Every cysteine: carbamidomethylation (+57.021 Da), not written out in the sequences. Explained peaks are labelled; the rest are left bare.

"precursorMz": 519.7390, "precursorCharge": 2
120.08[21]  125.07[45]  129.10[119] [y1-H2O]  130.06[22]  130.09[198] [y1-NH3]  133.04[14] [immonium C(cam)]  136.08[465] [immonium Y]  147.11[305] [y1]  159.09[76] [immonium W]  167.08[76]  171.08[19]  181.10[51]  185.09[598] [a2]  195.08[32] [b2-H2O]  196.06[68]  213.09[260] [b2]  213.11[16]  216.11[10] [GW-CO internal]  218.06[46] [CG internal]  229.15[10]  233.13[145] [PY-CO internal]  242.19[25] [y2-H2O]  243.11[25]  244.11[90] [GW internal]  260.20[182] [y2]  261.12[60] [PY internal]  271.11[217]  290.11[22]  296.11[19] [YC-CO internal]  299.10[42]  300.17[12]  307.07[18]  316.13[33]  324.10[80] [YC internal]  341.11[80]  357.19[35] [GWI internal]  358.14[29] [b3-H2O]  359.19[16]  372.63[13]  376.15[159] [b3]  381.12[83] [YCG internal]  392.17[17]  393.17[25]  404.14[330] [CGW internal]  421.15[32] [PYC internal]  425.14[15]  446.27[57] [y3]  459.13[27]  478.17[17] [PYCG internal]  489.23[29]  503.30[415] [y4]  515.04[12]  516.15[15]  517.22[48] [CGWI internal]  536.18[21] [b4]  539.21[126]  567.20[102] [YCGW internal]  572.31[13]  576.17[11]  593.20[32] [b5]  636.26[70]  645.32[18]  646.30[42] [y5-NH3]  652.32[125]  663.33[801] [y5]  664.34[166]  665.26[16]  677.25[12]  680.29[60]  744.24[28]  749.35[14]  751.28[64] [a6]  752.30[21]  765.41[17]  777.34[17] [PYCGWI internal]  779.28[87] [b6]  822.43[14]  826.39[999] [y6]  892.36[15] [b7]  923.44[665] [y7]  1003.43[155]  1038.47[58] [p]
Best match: DPYCGWIK
Probability correct: 99%
Molecular formula: C48H67N11O13S; Calculated monoisotopic mass: 1037.4641 Da; Explained intensity: 79%; Measured neutral mass: 1037.463 Da; Order not fixed by the main ion series: none

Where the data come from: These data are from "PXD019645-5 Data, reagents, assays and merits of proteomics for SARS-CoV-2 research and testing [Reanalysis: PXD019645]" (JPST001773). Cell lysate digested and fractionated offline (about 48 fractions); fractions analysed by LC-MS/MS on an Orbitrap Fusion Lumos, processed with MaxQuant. The proteins underwent trypsin digestion. Instrument used: Orbitrap Fusion Lumos.